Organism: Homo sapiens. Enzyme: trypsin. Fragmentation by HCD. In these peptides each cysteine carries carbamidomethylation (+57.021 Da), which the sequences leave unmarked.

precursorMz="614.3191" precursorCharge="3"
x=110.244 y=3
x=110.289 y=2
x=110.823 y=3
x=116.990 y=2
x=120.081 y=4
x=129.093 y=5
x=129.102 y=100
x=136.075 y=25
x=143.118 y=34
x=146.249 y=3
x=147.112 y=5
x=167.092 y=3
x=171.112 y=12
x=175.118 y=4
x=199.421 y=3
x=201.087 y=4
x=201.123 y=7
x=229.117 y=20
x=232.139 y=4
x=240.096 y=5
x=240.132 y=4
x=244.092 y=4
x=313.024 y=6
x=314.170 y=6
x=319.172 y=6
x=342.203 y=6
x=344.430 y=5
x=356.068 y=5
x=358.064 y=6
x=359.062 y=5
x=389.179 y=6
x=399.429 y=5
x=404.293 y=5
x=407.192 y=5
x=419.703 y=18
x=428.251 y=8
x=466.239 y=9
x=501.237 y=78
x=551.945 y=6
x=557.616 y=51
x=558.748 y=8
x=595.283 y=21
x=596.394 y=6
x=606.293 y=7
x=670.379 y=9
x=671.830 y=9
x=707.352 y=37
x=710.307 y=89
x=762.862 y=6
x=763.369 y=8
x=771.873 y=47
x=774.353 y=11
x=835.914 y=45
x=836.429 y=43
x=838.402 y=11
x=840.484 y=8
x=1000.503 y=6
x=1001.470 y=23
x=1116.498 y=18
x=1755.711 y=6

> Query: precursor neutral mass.
It comes to 1839.935 Da, via (m/z − 1.00728) × 3.

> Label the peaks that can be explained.
175.118,y1 +R
232.139,y2 +G
319.172,y3 +S
466.239,y4 +F
595.283,y5 +E
710.307,y6 +D
838.402,y7 +K
419.703,y7(2+)
1001.470,y8 +Y
501.237,y8(2+)
1116.498,y9 +D
558.748,y9(2+)
671.830,y11(2+) +LL
707.352,y12(2+) +A
771.873,y13(2+) +E
835.914,y14(2+) +K
557.616,y14(3+)
171.112,b2 +AV
428.251,b4 +KE
840.484,b8
606.293,y10-18(2+)
762.862,y13-18(2+)
763.369,y13-17(2+)
143.118,a2
201.087,internal EA
201.123,internal LD-28
229.117,internal LD
314.170,internal EAL
342.203,internal LLD
407.192,internal DYK
120.081,imm. F
136.075,imm. Y

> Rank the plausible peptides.
AVKEALLDYKDEFSGR
Confidence: secure